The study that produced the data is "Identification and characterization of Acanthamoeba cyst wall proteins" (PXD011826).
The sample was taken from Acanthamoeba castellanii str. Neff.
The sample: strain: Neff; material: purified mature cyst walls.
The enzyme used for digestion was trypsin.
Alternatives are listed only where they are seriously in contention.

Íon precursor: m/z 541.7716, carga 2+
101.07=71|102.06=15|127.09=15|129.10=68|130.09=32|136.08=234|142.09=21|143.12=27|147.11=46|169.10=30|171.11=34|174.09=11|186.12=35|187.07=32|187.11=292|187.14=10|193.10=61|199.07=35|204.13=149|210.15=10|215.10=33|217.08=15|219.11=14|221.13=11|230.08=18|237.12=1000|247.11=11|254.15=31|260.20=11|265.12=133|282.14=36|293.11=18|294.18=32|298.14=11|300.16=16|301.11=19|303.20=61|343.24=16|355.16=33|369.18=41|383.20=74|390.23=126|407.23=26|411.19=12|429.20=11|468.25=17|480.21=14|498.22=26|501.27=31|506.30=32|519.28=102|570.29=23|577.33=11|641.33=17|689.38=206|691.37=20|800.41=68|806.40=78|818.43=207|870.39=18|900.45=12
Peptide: TYEGIESVGK
Estimated confidence: very high
Theoretical neutral mass: 1081.5292 Da; Mass error: -0.5 ppm; Intensity explained: 78%; Cleavages seen: 7 of 9; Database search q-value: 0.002; Protein's organism: Acanthamoeba castellanii; Measured neutral mass: 1081.529 Da; Residues whose order the peaks leave open: T1-Y2, G4-I5
Interpreted peaks:
147.11,y1
204.13,y2
303.20,y3
390.23,y4
519.28,y5
689.38,y7
818.43,y8
265.12,b2
129.10,y1-H2O
130.09,y1-NH3
186.12,y2-H2O
187.11,y2-NH3
501.27,y5-H2O
800.41,y8-H2O
247.11,b2-H2O
237.12,a2
143.12,int GI-CO
171.11,int GI
187.07,int EG
199.07,int ES-H2O
217.08,int ES
282.14,int EGI-H2O
293.11,int YE
300.16,int EGI
429.20,int EGIE
102.06,imm(E)
136.08,imm(Y)